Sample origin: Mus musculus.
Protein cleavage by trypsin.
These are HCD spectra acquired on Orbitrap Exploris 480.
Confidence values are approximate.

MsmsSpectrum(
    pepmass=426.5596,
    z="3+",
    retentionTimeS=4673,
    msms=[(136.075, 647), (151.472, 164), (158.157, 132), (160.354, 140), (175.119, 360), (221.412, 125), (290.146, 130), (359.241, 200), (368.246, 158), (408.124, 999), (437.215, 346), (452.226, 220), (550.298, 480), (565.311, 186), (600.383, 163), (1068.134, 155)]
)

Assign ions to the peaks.
175.119 -> y1; 290.146 -> y2; 437.215 -> y3; 550.298 -> y4; 452.226 -> b4; 565.311 -> b5; 136.075 -> imm. Y

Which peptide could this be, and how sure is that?
TVHNLYLFDR
Match probability: 0.99

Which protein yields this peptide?
Trafficking protein particle complex subunit 1 (Trappc1, Q5NCF2), residues 2 to 11.

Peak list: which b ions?
b4 and b5.